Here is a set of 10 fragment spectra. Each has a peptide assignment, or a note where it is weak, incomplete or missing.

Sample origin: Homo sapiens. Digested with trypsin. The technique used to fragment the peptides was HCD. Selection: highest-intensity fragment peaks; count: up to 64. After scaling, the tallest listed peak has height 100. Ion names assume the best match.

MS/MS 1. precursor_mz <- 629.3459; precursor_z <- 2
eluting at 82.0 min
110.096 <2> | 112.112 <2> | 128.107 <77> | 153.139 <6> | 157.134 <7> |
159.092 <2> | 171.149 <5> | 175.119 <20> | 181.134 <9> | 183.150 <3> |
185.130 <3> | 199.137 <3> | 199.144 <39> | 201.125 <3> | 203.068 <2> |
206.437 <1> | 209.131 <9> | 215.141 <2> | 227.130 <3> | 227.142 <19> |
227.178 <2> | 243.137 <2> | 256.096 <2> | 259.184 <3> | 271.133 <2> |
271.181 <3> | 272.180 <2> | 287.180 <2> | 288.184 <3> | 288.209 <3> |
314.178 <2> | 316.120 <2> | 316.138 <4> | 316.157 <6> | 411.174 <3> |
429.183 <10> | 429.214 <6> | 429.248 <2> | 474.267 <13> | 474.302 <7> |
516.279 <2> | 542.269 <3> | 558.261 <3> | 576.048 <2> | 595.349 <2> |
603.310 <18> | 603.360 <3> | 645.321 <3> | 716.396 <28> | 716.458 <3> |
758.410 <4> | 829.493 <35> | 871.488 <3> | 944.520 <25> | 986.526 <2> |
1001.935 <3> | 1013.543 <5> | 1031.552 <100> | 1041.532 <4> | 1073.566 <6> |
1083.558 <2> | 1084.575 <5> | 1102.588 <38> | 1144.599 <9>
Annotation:
ion	m/z
y1	175.119
y6	829.493
y7	944.520
y8	1031.552
y8^2+	516.279
y9	1102.588
b2	227.142
y8-18	1013.543
y9-18	1084.575
b2-18	209.131
a1	128.107
a2	199.144
int. SD	203.068
int. LEW	429.214
imm W	159.092
Leading candidate: [+42.0106]-LASDLLEWIR
Match probability: 99%
Modified residues: acetylation on the N-terminus

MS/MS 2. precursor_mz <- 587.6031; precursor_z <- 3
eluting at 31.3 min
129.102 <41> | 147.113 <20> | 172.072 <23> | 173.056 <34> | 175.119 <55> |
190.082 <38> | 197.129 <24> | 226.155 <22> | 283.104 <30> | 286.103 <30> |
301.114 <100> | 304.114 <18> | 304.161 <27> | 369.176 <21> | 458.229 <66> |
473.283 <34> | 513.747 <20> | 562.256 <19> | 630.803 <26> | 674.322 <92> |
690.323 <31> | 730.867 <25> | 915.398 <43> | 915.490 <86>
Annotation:
ion	m/z
y1	175.119
y2	304.161
y7^2+	458.229
b2	173.056
b3	301.114
y8-18^2+	513.747
b3-18	283.104
int. SSE-18	286.103
int. SSE	304.114
Leading candidate: N[+0.9840]GQISSEEPKQEEER
Match probability: 85%
Could also be: none of these [15%]
Modified residues: deamidation on N1

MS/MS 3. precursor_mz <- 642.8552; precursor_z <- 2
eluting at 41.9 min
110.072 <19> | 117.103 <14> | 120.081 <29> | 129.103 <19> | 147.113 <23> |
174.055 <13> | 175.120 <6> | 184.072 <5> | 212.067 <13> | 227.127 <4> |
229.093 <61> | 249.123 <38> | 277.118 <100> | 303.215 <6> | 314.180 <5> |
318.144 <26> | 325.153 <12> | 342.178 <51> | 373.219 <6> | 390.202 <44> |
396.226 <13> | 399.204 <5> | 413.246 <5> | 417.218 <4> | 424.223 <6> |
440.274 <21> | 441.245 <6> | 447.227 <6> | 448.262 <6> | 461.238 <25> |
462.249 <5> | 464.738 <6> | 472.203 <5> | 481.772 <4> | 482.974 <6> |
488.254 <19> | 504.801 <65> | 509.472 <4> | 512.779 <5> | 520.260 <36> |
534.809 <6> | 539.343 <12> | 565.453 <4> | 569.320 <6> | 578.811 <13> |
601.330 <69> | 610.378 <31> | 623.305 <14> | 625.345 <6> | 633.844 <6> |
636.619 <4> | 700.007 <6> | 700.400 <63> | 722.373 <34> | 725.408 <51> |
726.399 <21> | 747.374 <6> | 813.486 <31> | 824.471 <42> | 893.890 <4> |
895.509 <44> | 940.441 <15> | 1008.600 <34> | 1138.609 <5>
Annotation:
ion	m/z
y1	147.113
y2	303.215
y3	440.274
y4	539.343
y5	610.378
y6	725.408
y7	824.471
y8	895.509
y8^2+	448.262
y9	1008.600
y9^2+	504.801
y10^2+	569.320
b2	277.118
b3	390.202
b4	461.238
b10	1138.609
y1-18	129.103
a2	249.123
precursor-18^2+	633.844
imm H	110.072
imm F	120.081
Leading candidate: FELAVDAVHRK
Match probability: 99%
Modified residues: none

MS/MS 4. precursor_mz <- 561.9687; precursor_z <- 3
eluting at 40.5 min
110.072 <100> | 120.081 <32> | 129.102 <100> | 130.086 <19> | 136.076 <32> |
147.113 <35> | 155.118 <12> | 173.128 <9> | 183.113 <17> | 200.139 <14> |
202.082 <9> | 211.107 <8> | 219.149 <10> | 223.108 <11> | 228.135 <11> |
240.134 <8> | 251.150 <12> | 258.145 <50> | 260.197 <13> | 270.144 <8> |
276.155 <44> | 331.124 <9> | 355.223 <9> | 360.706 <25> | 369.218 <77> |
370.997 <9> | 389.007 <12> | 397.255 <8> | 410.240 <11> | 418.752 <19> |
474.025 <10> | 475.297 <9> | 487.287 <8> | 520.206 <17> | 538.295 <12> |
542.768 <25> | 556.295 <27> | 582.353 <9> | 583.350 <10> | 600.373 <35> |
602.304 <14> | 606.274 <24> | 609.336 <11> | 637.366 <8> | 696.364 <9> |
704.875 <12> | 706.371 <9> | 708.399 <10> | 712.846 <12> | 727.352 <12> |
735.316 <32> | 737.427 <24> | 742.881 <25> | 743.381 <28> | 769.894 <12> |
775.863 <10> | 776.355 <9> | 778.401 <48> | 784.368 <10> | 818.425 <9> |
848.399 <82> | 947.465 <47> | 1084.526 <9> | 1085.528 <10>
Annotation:
ion	m/z
y1	147.113
y2	276.155
y5	606.274
y6	735.316
y7	848.399
y8	947.465
y9	1084.526
y9^2+	542.768
y13^2+	742.881
y14^2+	778.401
b2	200.139
b5	487.287
b6	600.373
b7	737.427
b7^2+	369.218
b8^2+	418.752
b9^2+	475.297
b13^2+	704.875
y1-18	129.102
y1-17	130.086
y2-18	258.145
y14-17^2+	769.894
b2-17	183.113
b3-17	270.144
b6-17	583.350
b7-17^2+	360.706
b8-17^2+	410.240
b13-17^2+	696.364
precursor-17^3+	556.295
int. LH	251.150
int. TND	331.124
imm H	110.072
y13^2+ M+1	743.381
y9 M+1	1085.528
Leading candidate: KASLSLHVLETNDEK
Match probability: 99%
Modified residues: none

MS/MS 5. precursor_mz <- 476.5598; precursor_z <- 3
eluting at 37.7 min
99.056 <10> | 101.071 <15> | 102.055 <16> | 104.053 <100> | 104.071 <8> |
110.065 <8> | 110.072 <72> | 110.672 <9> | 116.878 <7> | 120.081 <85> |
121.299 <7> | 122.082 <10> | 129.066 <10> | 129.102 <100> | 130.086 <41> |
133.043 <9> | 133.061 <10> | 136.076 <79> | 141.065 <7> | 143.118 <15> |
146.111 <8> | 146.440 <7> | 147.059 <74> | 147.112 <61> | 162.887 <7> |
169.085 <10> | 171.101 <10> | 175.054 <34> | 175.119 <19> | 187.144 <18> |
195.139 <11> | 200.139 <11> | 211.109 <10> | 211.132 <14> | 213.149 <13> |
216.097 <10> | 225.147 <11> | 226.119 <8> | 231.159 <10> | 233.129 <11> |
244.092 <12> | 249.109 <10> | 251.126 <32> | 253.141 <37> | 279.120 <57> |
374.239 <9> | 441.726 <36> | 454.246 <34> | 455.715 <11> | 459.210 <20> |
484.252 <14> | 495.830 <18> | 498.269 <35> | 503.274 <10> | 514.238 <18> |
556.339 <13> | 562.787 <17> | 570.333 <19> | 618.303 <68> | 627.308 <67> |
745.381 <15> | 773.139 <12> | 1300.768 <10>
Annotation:
ion	m/z
y1	147.112
y3	374.239
y6	745.381
y7^2+	441.726
y8^2+	498.269
y9^2+	562.787
y10^2+	627.308
b1	175.054
y1-18	129.102
y1-17	130.086
y10-18^2+	618.303
a1	147.059
imm Q	101.071
imm E	102.055
imm M	104.053
imm H	110.072
Leading candidate: [+43.0058]-MEELHNQEVQK
Match probability: 99%
Modified residues: carbamylation on the N-terminus

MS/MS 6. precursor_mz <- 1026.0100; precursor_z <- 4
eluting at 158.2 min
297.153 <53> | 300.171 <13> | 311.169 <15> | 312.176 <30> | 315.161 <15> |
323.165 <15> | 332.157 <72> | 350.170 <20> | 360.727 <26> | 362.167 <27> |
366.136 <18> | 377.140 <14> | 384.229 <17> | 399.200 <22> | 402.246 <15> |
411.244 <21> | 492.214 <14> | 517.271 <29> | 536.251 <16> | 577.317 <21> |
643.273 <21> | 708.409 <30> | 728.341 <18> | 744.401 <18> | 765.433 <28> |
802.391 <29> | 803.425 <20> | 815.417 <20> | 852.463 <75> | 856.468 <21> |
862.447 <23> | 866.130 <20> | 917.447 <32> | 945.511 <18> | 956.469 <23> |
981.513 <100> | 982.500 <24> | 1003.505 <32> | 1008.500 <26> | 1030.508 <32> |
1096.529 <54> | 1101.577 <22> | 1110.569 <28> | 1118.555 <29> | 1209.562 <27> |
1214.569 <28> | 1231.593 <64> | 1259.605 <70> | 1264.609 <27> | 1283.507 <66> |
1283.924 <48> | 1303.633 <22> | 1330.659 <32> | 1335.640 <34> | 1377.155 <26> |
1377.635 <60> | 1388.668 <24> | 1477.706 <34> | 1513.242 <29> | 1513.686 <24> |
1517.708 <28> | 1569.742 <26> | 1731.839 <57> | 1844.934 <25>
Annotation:
ion	m/z
y2	312.176
y3	411.244
y6	708.409
y7	765.433
y8	852.463
y9	981.513
y10	1096.529
y11	1259.605
y12	1388.668
y15	1731.839
y16	1844.934
y20^2+	1209.562
y23^2+	1377.155
b3	350.170
b4	536.251
b3-18	332.157
Leading candidate: YSVWIGGSILASLSTFQQMWISKQEYDESGPSIVHR via the M+1 peak
Match probability: 35%
Could also be: YSVWIGGSILASLSTFQQ[+0.9840]MWISKQEYDESGPSIVHR [25%]; YSVWIGGSILASLSTFQ[+0.9840]QMWISKQEYDESGPSIVHR [25%]; none of these [15%]

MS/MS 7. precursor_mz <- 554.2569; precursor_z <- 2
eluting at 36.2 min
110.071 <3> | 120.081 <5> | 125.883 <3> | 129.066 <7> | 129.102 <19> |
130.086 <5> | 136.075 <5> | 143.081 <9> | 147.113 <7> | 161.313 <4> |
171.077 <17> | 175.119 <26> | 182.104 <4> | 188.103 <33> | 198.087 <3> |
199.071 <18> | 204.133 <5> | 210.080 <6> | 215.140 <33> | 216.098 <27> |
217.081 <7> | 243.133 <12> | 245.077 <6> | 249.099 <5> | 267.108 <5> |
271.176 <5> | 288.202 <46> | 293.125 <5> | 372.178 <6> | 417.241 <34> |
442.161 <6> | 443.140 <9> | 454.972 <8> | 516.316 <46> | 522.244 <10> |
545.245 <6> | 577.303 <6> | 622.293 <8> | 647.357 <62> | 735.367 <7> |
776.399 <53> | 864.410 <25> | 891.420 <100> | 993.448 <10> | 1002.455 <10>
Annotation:
ion	m/z
y1	175.119
y2	288.202
y3	417.241
y4	516.316
y5	647.357
y6	776.399
y7	891.420
b2	216.098
y2-17	271.176
b2-18	198.087
b2-17	199.071
b4-18	442.161
b4-17	443.140
a2	188.103
precursor-17^2+	545.245
int. EL-28	215.140
int. TD	217.081
int. EL	243.133
int. DE	245.077
Leading candidate: NTDEMVELR via the M+1 peak
Match probability: 85%
Could also be: none of these [15%]
Modified residues: none

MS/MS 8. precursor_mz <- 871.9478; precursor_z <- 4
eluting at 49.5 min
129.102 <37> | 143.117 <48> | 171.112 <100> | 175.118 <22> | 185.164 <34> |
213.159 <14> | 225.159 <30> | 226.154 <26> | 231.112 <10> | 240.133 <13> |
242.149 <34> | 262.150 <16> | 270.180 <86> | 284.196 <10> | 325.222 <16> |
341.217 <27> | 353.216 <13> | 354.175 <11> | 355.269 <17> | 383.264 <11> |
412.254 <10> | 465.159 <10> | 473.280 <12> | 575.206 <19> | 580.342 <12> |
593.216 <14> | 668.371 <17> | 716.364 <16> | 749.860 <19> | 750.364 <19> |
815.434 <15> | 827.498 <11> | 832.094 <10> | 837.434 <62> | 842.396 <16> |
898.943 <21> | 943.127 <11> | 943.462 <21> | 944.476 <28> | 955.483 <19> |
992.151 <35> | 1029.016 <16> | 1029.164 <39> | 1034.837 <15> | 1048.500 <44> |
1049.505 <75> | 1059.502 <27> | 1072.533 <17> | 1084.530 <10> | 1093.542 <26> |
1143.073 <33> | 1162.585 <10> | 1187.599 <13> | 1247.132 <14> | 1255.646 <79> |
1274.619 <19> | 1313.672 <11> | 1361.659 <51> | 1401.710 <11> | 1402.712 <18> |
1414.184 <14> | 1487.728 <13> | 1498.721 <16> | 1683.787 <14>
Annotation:
ion	m/z
y1	175.118
y4	473.280
y6	716.364
y7	815.434
y8	944.476
y9	1059.502
y10	1187.599
y11	1274.619
y12	1361.659
y13	1498.721
y13^2+	749.860
y15	1683.787
y15^2+	842.396
y16^2+	898.943
y17^2+	955.483
y18^2+	1029.016
y19^2+	1093.542
y20^2+	1143.073
y22^2+	1255.646
y22^3+	837.434
y25^2+	1414.184
y25^3+	943.127
y26^2+	1487.728
y26^3+	992.151
y27^3+	1034.837
b2	171.112
b3	270.180
b4	383.264
b10	1072.533
y19-18^2+	1084.530
y22-17^2+	1247.132
a2	143.117
a4	355.269
int. VI-28	185.164
int. VI	213.159
int. PK	226.154
int. IQ	242.149
int. AVI	284.196
int. PKV	325.222
int. VIQ	341.217
int. AVIQ	412.254
int. FSDD	465.159
y13^2+ M+1	750.364
y25^3+ M+1	943.462
Leading candidate: VAVIQFSDDPKVEFLLNAHSSKDEVQN[+0.9840]AVQR
Match probability: 65%
Could also be: VAVIQFSDDPKVEFLLNAHSSKDEVQ[+0.9840]NAVQR [35%]

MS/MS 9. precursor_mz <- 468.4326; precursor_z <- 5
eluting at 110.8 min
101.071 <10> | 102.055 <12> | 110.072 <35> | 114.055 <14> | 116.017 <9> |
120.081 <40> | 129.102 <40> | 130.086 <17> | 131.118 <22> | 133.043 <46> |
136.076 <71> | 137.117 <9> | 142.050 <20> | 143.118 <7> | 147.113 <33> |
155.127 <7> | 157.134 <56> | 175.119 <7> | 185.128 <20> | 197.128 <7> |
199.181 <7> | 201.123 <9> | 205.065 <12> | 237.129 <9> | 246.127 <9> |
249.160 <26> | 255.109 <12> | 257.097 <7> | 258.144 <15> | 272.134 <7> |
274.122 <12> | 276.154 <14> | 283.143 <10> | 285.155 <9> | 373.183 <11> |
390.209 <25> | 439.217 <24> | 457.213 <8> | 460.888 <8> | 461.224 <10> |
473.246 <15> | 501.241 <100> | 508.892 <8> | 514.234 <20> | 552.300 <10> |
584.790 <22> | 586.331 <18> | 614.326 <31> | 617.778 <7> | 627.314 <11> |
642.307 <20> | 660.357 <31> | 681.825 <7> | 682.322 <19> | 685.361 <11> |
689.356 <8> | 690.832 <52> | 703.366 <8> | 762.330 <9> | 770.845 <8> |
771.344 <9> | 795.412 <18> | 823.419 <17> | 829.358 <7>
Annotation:
ion	m/z
y1	147.113
y2	276.154
y3	439.217
y4	552.300
y5	689.356
y9^2+	584.790
y10^2+	642.307
y11^2+	690.832
y11^3+	460.888
y12^2+	770.845
y12^3+	514.234
b2	272.134
b3	373.183
b4	501.241
b5	614.326
b6	685.361
y1-18	129.102
y1-17	130.086
y2-18	258.144
y11-18^2+	681.825
y11-17^2+	682.322
y12-17^2+	762.330
b2-17	255.109
a4	473.246
a5	586.331
int. IA-28	157.134
int. IA	185.128
int. IC[+57.0215]-28	246.127
int. IC[+57.0215]	274.122
imm Q	101.071
imm E	102.055
imm H	110.072
imm C(cam)	133.043
imm Y	136.076
y11^3+ M+1	461.224
y12^2+ M+1	771.344
Leading candidate: DRTQIAIC[+57.0215]PN[+0.9840]NHEVHIYEK
Match probability: 90%
Could also be: DRTQIAIC[+57.0215]PNN[+0.9840]HEVHIYEK [10%]
Modified residues: carbamidomethylation on C8 and deamidation on N10

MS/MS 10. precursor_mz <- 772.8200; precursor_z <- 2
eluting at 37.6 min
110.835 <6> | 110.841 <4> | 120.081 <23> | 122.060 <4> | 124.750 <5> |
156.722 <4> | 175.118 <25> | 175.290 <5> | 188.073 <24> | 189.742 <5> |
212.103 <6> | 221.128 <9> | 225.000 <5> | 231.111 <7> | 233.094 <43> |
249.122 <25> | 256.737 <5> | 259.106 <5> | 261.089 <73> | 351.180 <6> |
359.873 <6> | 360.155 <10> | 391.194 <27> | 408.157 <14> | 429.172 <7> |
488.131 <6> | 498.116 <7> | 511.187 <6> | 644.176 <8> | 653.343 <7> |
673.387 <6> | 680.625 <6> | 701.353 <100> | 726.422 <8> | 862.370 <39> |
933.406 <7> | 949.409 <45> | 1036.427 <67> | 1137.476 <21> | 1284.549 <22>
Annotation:
ion	m/z
y1	175.118
y3	391.194
y7	862.370
y8	949.409
y9	1036.427
y10	1137.476
y11	1284.549
b2	261.089
b3	408.157
a2	233.094
int. FT-28	221.128
int. FT-18	231.111
int. FT	249.122
imm F	120.081
Leading candidate: MEFTSSC[+57.0215]PN[+0.9840]VSER
Match probability: 99%
Modified residues: carbamidomethylation on C7 and deamidation on N9